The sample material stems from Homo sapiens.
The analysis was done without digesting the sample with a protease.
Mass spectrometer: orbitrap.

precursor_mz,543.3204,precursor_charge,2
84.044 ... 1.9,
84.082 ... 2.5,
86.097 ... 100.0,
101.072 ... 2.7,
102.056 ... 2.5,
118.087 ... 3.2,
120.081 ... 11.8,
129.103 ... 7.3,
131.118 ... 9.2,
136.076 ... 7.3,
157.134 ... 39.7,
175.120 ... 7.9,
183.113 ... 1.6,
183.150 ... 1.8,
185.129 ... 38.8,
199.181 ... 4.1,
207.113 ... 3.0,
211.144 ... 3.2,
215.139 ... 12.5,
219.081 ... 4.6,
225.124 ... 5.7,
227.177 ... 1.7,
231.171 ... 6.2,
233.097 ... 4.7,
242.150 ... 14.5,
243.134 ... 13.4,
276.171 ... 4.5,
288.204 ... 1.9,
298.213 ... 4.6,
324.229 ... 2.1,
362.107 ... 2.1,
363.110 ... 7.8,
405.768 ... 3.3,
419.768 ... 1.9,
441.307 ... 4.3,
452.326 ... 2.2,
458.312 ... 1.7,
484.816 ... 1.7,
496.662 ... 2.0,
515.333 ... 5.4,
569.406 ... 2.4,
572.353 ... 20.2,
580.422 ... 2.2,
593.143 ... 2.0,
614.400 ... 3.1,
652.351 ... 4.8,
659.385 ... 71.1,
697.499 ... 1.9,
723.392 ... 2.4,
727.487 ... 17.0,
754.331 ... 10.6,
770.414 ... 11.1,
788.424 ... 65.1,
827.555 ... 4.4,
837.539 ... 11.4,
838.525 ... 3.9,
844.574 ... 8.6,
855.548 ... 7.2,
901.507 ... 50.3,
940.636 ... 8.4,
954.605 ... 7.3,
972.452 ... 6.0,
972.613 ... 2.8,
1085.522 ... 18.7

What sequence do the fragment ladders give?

Precursor: m/z 543.3204; charge: 2+; neutral mass: 1084.626 Da.

y ladder, read from the C-terminal end, beginning with water plus a proton (19.018):
y1 175.120: +156.102 = R
y2 288.204: +113.084 = L/I
y4 458.312: +170.108 = a gap that fits A + V, or G + L/I (order open)
y5 515.333: +57.021 = G
y6 572.353: +57.020 = G
y7 659.385: +87.032 = S
y8 788.424: +129.039 = E
y9 901.507: +113.083 = L/I
Remainder from the last y ion to MH+: 184.13 = a gap that fits A + L/I (order open)

b ladder, starting at 1.007 for a proton, read from the N-terminus:
b2 185.129: +184.122 = a gap that fits A + L/I (order open)
b3 298.213: +113.084 = L/I

These singly charged ions give only part of the sequence: [184.122 Da]LESGG[170.108 Da]LR. Read L as L or I.

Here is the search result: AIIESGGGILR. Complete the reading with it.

The gap of 184.122 is AI, calculated 184.121.
The gap of 170.108 is GI, calculated 170.106.
The whole peptide comes to 1084.624 Da, against 1084.626 measured.

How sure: 0.99
Assigned peaks: 84.044: immonium E-H2O; 86.097: immonium L/I; 102.056: immonium E; 157.134: a2+; 175.120: y1+; 185.129: b2+; 199.181: int II-CO; 215.139: int IE-CO; 225.124: int IE-H2O; 227.177: int II; 243.134: int IE; 288.204: y2+; 298.213: b3+; 458.312: y4+; 515.333: y5+; 572.353: y6+; 659.385: y7+; 770.414: y8-H2O+; 788.424: y8+; 901.507: y9+